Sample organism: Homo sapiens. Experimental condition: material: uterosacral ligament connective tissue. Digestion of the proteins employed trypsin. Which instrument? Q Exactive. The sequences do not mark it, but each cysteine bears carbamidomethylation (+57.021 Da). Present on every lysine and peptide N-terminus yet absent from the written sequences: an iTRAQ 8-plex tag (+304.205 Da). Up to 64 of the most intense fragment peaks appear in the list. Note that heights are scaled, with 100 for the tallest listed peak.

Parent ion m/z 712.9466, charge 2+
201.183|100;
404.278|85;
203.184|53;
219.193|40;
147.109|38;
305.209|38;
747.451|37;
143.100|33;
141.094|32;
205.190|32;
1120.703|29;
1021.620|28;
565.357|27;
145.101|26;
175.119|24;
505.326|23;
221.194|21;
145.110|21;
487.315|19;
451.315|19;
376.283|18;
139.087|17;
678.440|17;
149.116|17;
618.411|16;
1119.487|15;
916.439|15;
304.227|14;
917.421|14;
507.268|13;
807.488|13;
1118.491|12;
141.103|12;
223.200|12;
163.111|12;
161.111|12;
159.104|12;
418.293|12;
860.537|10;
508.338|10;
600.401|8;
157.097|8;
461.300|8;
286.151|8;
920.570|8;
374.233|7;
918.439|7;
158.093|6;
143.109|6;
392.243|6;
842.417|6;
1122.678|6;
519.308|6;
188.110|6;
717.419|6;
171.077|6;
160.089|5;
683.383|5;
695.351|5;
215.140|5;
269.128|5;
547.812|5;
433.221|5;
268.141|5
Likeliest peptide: VTLELGGK - 0.99
Calculated mass: 1423.8860 Da; Precursor error: -5.1 ppm; Matched intensity: 33%; Bonds covered: 7 of 7; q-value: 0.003
Peak labels:
451.315,y1
508.338,y2
565.357,y3
678.440,y4
807.488,y5
920.570,y6
1021.620,y7
404.278,b1
505.326,b2
618.411,b3
747.451,b4
860.537,b5
487.315,b2-H2O
600.401,b3-H2O
376.283,a1
305.209,tag ion